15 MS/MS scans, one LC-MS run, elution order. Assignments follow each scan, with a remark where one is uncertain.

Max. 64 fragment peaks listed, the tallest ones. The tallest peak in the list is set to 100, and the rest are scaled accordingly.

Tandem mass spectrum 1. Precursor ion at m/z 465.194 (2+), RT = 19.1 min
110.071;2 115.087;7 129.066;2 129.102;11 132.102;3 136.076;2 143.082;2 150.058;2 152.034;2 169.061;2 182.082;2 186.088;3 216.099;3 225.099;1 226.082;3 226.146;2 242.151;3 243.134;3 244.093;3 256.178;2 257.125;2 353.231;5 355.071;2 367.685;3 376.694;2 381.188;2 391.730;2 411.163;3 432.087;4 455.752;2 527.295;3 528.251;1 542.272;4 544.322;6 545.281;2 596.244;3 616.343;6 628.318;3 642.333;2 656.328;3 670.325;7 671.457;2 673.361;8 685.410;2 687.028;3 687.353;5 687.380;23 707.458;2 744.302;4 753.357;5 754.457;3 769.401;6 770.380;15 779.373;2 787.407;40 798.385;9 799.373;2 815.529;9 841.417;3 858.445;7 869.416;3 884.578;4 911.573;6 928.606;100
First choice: GQADHSPSM, probability 0.90
Share of listed intensity explained: 5%
Peaks accounted for: [(744.302, "y7"), (186.088, "b2"), (596.244, "b6"), (169.061, "b2-NH3"), (110.071, "imm H"), (150.058, "y1"), (257.125, "b3")]

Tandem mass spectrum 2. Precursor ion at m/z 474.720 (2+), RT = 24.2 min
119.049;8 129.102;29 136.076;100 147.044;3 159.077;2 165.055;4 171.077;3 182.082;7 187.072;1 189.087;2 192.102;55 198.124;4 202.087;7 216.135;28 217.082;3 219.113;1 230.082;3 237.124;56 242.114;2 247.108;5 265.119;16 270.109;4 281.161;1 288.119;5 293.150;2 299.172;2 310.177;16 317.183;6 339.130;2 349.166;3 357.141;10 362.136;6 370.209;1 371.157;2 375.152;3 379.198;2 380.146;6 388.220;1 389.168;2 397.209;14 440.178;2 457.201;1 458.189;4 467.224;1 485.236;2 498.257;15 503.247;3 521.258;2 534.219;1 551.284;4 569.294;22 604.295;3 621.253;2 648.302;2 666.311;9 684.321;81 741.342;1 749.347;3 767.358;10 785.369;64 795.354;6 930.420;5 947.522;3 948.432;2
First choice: YTDATSKY, probability 0.99
Share of listed intensity explained: 75% | Source protein: DnaJ homolog subfamily C member 3 (DNAJC3, Q13217) | Taxon: Homo sapiens
Peaks accounted for: [(136.076, "imm Y"), (684.321, "y6"), (785.369, "y7"), (237.124, "a2"), (216.135, "internal SK"), (569.294, "y5"), (310.177, "y2"), (265.119, "b2"), (498.257, "y4"), (397.209, "y3"), (767.358, "b7"), (666.311, "y6-H2O"), (182.082, "y1"), (380.146, "b3"), (317.183, "internal TSK"), (362.136, "b3-H2O"), (288.119, "internal TDA"), (247.108, "b2-H2O"), (198.124, "internal SK-H2O"), (270.109, "internal TDA-H2O"), (551.284, "y5-H2O"), (171.077, "internal TS-H2O"), (749.347, "b7-H2O"), (375.152, "internal DATS"), (217.082, "internal TD"), (389.168, "internal TDAT"), (948.432, "precursor"), (299.172, "internal TSK-H2O"), (159.077, "internal DA-CO"), (293.150, "y2-NH3"), (621.253, "b6-H2O"), (189.087, "internal TS"), (379.198, "y3-H2O"), (187.072, "internal DA"), (534.219, "b5-H2O"), (388.220, "internal ATSK")]

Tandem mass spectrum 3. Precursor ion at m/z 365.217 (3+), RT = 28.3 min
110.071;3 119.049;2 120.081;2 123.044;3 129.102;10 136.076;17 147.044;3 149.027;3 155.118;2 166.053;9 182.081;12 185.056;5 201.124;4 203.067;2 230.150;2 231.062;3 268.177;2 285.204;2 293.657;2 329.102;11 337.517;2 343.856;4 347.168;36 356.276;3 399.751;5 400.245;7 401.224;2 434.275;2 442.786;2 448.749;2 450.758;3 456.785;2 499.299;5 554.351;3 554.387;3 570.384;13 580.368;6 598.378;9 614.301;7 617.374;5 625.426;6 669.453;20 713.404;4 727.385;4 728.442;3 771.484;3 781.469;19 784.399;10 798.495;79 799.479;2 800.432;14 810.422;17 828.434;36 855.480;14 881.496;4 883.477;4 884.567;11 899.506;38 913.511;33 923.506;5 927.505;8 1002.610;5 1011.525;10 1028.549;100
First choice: RKVDTKALY, probability 0.90
Share of listed intensity explained: 12% | Source protein: Serine/threonine-protein kinase LATS1 (LATS1, O95835) | Taxon: Homo sapiens
Peaks accounted for: [(781.469, "b7-H2O"), (136.076, "imm Y"), (182.081, "y1"), (400.245, "b7^2"), (499.299, "b4"), (771.484, "a7"), (356.276, "a3"), (728.442, "b6"), (285.204, "b2"), (268.177, "b2-NH3"), (456.785, "b8^2"), (799.479, "b7")]

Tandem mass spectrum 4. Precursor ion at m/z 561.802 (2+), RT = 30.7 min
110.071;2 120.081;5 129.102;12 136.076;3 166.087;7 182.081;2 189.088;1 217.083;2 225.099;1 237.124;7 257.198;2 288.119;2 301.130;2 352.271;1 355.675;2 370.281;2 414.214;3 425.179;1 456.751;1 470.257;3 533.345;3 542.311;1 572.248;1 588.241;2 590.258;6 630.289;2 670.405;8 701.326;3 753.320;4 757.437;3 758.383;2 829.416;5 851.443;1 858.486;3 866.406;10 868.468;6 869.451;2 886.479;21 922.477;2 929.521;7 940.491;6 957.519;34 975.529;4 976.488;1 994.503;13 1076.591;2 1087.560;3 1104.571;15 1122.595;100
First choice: KKLYHSEAF, probability 0.99
Share of listed intensity explained: 83% | Source protein: Alpha-1-antitrypsin (SERPINA1, P01009) | Taxon: Homo sapiens
Peaks accounted for: [(1122.595, "precursor"), (957.519, "b8"), (886.479, "b7"), (994.503, "y8"), (866.406, "y7"), (670.405, "b5"), (237.124, "y2"), (929.521, "a8"), (166.087, "y1"), (940.491, "b8-NH3"), (868.468, "b7-H2O"), (590.258, "y5"), (120.081, "imm F"), (753.320, "y6"), (757.437, "b6"), (533.345, "b4"), (414.214, "internal LYH"), (470.257, "b8-H2O^2"), (858.486, "a7"), (136.076, "imm Y"), (301.130, "internal YH"), (257.198, "b2"), (288.119, "internal SEA"), (370.281, "b3"), (869.451, "b7-NH3"), (110.071, "imm H"), (217.083, "internal SE"), (976.488, "y8-H2O"), (542.311, "internal KLYH"), (225.099, "internal HS"), (189.088, "internal SE-CO"), (352.271, "b3-H2O"), (572.248, "y5-H2O"), (425.179, "internal HSEA")]

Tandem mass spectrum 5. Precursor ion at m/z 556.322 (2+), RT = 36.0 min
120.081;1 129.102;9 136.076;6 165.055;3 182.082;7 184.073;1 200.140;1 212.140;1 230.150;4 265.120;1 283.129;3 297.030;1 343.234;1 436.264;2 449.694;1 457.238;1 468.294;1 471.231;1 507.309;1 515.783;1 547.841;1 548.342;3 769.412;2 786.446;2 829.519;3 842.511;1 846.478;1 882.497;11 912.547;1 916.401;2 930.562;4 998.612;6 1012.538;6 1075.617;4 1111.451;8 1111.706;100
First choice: TKIKTIGSTY, probability 0.90
Share of listed intensity explained: 22% | Source protein: Adenylate cyclase type 3 (ADCY3, O60266) | Taxon: Homo sapiens
Peaks accounted for: [(882.497, "y8"), (182.082, "y1"), (136.076, "imm Y"), (930.562, "b9"), (230.150, "b2"), (283.129, "y2"), (829.519, "b8"), (769.412, "y7"), (343.234, "b3"), (212.140, "b2-H2O"), (265.120, "y2-H2O"), (912.547, "b9-H2O")]

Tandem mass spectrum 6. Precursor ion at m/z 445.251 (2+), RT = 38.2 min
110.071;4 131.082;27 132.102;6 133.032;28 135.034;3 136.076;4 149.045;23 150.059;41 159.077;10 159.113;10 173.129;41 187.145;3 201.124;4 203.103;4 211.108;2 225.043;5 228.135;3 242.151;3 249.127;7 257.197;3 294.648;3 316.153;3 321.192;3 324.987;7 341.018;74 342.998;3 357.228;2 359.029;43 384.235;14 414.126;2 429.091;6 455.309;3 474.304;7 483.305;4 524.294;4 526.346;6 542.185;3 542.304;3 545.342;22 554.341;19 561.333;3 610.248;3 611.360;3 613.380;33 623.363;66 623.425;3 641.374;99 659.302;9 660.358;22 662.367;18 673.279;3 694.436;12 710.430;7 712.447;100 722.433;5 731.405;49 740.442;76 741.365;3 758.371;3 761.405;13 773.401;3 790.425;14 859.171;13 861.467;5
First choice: VQRVASVM, probability 0.99
Share of listed intensity explained: 50% | Source protein: Proteasome subunit alpha type-2 (PSMA2, P25787) | Taxon: Homo sapiens
Peaks accounted for: [(712.447, "a7"), (641.374, "b6"), (740.442, "b7"), (623.363, "b6-H2O"), (150.059, "y1"), (613.380, "a6"), (554.341, "b5"), (662.367, "y6"), (790.425, "y7"), (384.235, "b3"), (249.127, "y2"), (526.346, "a5"), (722.433, "b7-H2O"), (483.305, "b4"), (321.192, "b6^2"), (455.309, "a4"), (228.135, "b2"), (773.401, "y7-NH3"), (211.108, "b2-NH3")]

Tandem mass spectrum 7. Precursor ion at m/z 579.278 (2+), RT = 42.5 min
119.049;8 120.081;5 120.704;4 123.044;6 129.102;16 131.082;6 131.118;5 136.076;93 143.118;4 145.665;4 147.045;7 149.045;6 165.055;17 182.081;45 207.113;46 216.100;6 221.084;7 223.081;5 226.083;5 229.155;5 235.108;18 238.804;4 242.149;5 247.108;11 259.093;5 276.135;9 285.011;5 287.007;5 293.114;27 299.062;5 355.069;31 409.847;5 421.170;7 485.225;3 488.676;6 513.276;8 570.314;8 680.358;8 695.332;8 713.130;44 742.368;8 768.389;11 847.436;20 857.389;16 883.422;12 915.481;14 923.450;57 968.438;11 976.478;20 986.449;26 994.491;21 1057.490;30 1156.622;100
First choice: YANEKLQEY, probability 0.99
Share of listed intensity explained: 42% | Source protein: Unconventional myosin-X (MYO10, Q9HD67) | Taxon: Homo sapiens
Peaks accounted for: [(136.076, "imm Y"), (923.450, "y7"), (207.113, "a2"), (182.081, "y1"), (293.114, "y2-H2O"), (994.491, "y8"), (976.478, "b8"), (847.436, "b7"), (235.108, "b2"), (680.358, "y5"), (421.170, "y3-H2O"), (242.149, "internal LQ")]

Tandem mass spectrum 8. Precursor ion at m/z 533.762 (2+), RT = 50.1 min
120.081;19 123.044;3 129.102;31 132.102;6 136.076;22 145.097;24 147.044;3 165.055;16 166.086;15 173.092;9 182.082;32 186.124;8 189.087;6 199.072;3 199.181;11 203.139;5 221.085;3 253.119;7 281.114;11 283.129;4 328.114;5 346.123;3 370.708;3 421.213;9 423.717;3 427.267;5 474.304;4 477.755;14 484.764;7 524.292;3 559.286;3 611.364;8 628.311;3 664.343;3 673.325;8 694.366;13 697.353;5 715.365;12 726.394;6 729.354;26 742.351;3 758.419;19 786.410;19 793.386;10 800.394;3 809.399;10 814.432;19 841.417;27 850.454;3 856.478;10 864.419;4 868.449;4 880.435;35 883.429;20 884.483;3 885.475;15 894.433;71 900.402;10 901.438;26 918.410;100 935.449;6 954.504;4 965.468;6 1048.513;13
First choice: TATERNIDF, probability 0.99
Share of listed intensity explained: 32% | Source protein: Bridge-like lipid transfer protein family member 1 (BLTP1, Q2LD37) | Taxon: Homo sapiens
Peaks accounted for: [(894.433, "y7"), (901.438, "b8"), (145.097, "a2"), (883.429, "b8-H2O"), (120.081, "imm F"), (758.419, "a7"), (786.410, "b7"), (166.086, "y1"), (281.114, "y2"), (793.386, "y6"), (173.092, "b2"), (673.325, "b6"), (965.468, "y8"), (664.343, "y5"), (559.286, "b5")]
Probably mixed in: DTELKQVAY, 2+, precursor 533.78. Ions: y1 182.082, y2 253.119, b3 346.123, b6 715.365, b7 814.432, b8 885.475

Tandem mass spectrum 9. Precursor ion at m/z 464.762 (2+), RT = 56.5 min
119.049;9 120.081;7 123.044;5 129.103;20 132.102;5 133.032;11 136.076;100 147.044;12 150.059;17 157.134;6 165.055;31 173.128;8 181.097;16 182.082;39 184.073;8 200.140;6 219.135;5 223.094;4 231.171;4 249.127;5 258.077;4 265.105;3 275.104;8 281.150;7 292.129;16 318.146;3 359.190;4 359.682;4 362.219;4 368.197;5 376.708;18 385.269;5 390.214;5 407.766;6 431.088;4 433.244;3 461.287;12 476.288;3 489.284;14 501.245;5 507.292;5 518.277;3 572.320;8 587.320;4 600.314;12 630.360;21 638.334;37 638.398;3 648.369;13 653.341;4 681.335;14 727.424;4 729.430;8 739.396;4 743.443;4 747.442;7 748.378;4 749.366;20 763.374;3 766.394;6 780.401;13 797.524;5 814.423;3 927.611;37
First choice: AKLYATVY, probability 0.95
Share of listed intensity explained: 29% | Source protein: Ubiquitin-like modifier-activating enzyme 6 (UBA6, A0AVT1) | Taxon: Homo sapiens
Peaks accounted for: [(136.076, "imm Y"), (182.082, "y1"), (630.360, "b6-H2O"), (648.369, "b6"), (729.430, "b7-H2O"), (747.442, "b7"), (281.150, "y2"), (200.140, "b2"), (476.288, "b4")]
Probably mixed in: YQGKGFVM, 2+, precursor 465.23. Ions: y1 150.059, y2 249.127, b2 292.129, y6 638.334, b6 681.335, y7 766.394, b7 780.401

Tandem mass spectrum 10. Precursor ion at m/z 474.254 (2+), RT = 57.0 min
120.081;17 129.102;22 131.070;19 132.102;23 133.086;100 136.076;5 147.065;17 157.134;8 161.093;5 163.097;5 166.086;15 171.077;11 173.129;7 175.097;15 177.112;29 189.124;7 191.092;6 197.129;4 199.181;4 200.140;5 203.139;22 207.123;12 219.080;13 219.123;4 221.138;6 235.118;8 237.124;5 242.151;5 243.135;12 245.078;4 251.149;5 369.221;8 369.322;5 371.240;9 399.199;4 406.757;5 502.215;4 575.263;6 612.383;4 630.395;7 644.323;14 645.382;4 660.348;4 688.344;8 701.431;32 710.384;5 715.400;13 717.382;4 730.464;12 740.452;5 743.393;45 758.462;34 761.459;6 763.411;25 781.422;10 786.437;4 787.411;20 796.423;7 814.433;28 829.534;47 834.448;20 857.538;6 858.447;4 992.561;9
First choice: DMATRLVAA, probability 0.90
Share of listed intensity explained: 13% | Source protein: Isobutyryl-CoA dehydrogenase, mitochondrial (ACAD8, Q9UKU7) | Taxon: Homo sapiens
Peaks accounted for: [(701.431, "y7"), (787.411, "b7"), (219.080, "a2"), (688.344, "b6"), (630.395, "y6"), (575.263, "b5"), (161.093, "y2"), (242.151, "y3-H2O"), (660.348, "a6"), (612.383, "y6-H2O"), (858.447, "b8")]

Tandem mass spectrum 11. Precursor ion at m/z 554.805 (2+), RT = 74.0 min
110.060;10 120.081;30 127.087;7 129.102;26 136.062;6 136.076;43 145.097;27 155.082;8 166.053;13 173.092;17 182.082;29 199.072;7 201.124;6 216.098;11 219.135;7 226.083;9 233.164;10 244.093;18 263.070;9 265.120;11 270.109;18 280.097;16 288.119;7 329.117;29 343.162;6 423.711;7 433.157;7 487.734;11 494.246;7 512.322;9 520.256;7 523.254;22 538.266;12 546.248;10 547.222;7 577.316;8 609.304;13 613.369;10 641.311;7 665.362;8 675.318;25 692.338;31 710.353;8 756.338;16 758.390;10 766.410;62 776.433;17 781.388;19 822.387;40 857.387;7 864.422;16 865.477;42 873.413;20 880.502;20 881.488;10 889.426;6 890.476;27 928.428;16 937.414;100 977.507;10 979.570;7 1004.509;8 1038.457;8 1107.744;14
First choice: ERLLTYNSL, probability 0.90
Share of listed intensity explained: 12% | Source protein: Helicase MOV-10 (MOV10, Q9HCE1) | Taxon: Homo sapiens
Peaks accounted for: [(136.076, "imm Y"), (890.476, "b7"), (776.433, "b6"), (977.507, "b8"), (613.369, "b5"), (512.322, "b4"), (219.135, "y2"), (201.124, "y2-H2O")]
Probably mixed in: ATDFKFAM(ox)Y, 2+, precursor 555.25. Ions: b2 173.092, y1 182.082, b3 288.119, y2 329.117, y4 547.222, y5 675.318, b6 710.353, b7 781.388, y6 822.387, b8 928.428, y7 937.414, y8 1038.457

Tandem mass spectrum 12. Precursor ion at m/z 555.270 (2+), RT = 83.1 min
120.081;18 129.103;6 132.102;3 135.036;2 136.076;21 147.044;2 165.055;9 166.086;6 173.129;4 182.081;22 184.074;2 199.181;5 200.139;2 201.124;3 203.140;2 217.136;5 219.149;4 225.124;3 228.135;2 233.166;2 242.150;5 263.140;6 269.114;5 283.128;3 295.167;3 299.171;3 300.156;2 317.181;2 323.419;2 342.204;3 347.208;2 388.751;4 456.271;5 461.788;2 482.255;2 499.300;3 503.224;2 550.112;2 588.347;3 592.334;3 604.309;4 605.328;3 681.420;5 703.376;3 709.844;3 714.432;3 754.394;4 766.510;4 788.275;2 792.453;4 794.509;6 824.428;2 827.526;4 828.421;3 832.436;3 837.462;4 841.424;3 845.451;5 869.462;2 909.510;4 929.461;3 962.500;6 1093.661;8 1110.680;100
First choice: KAFPFYSSY, probability 0.99
Share of listed intensity explained: 21%
Peaks accounted for: [(182.081, "y1"), (136.076, "imm Y"), (120.081, "imm F"), (269.114, "y2"), (754.394, "b6"), (841.424, "b7"), (200.139, "b2"), (347.208, "b3")]

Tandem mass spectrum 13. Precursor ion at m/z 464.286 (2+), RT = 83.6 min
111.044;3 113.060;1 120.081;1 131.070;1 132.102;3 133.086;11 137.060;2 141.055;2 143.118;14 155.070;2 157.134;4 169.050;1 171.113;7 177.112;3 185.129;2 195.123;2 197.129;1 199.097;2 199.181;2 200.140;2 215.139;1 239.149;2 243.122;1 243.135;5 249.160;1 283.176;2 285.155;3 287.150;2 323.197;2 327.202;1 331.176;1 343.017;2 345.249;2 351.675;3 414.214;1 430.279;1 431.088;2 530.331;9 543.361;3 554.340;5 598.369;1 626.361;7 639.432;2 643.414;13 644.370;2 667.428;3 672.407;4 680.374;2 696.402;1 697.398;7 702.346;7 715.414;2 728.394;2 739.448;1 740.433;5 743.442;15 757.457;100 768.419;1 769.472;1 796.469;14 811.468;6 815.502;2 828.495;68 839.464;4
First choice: VANLRLEL, probability 0.99
Share of listed intensity explained: 66% | Source protein: Periplakin (PPL, O60437) | Taxon: Homo sapiens
Peaks accounted for: [(757.457, "y6"), (828.495, "y7"), (796.469, "b7"), (143.118, "a2"), (643.414, "y5"), (530.331, "y4"), (171.113, "b2"), (811.468, "y7-NH3"), (740.433, "y6-NH3"), (554.340, "b5"), (243.135, "y2-H2O"), (667.428, "b6"), (132.102, "y1"), (285.155, "b3"), (639.432, "a6"), (739.448, "y6-H2O")]

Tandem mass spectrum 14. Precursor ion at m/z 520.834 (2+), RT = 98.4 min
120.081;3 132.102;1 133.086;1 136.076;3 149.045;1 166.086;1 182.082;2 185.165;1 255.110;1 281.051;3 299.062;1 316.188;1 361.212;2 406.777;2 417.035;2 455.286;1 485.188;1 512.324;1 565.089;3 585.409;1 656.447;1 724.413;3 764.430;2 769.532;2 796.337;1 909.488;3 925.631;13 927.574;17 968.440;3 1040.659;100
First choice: DIRAARILL, probability 0.75 / DRLAALLRL, probability 0.15
The fragments do not clearly separate these candidates.
Peaks accounted for, taking the likeliest candidate: [(1040.659, "precursor"), (925.631, "y8"), (406.777, "y7^2"), (656.447, "y6"), (455.286, "b8^2"), (512.324, "precursor-NH3^2"), (132.102, "y1"), (585.409, "y5")]

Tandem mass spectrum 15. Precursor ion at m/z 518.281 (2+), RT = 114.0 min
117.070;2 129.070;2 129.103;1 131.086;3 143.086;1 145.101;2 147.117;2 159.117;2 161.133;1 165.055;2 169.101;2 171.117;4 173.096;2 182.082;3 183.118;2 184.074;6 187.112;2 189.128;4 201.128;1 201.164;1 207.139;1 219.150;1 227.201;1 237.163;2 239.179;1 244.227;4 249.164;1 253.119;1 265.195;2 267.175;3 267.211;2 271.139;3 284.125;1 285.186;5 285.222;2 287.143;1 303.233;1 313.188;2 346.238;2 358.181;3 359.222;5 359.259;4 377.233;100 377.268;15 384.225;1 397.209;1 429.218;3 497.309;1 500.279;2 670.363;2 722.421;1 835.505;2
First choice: (ac)-MIAAQLLAY, probability 0.90
Share of listed intensity explained: 6% | Source protein: Hexokinase-1 (HK1, P19367) | Taxon: Homo sapiens
Peaks accounted for: [(182.082, "y1"), (429.218, "b4"), (358.181, "b3"), (670.363, "b6"), (287.143, "b2"), (253.119, "y2")]

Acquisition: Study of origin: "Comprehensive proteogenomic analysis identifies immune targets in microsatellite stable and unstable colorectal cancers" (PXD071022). The biological material was derived from Homo sapiens. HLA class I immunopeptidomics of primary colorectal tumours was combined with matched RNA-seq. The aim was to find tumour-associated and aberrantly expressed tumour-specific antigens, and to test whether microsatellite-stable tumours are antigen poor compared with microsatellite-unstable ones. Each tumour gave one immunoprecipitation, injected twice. Conditions of this sample: material: primary tumor tissue (colon); clinical group: colorectal adenocarcinoma; extract: HLA class I peptides (W6/32 immunoprecipitation). The peptides were analyzed without enzymatic digestion. Analysis was carried out on Orbitrap Ascend.